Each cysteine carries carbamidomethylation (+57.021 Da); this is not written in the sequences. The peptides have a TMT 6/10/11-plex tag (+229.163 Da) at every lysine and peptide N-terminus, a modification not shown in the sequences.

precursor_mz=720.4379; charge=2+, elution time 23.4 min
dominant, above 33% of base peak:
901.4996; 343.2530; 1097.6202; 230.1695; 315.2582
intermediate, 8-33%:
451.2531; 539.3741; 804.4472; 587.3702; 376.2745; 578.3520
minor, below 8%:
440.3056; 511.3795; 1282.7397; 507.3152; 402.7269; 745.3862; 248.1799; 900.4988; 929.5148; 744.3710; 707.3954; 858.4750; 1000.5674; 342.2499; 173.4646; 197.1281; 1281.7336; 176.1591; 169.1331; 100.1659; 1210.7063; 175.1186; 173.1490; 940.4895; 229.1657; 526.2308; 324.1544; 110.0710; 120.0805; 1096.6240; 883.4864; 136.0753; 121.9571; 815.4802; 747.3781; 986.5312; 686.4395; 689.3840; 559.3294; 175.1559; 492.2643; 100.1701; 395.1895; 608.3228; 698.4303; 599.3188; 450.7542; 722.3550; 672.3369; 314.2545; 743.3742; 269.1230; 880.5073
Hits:
1) IPVPPEAMK	high, 99%
Calculated monoisotopic mass: 1438.8624 Da | Precursor error: -0.8 ppm | Matched intensity: 82% | Protein match: Guanine nucleotide exchange factor synembryn-like protein (CTHT_0058870, G0SCZ0) | Location: 371-379 | Organism: Chaetomium thermophilum | Stretches of unproven order: none
Assignments: 901.4996 = y6; 343.2530 = b1; 1097.6202 = y8; 230.1695 = tag ion; 315.2582 = a1; 451.2531 = y6++; 539.3741 = b3; 804.4472 = y5; 376.2745 = y1; 578.3520 = y3; 440.3056 = b2; 511.3795 = a3; 507.3152 = y2; 402.7269 = y5++; 707.3954 = y4; 1000.5674 = y7; 197.1281 = internal PV; 169.1331 = internal PV-CO; 526.2308 = internal PPEAM; 324.1544 = internal PPE; 883.4864 = y6-H2O; 689.3840 = y4-H2O; 395.1895 = internal PPEA

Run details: Species of origin: Thermochaetoides thermophila. Sample details: strain: CGMCC 3.17990; material: mycelium; medium: CCM medium; time: 3 days growth; temperature: 30, 50 and 55 °C mixed in one TMT set; fraction: 12. Digested with trypsin. The instrument in this experiment was Q Exactive Plus; ions were fragmented by HCD.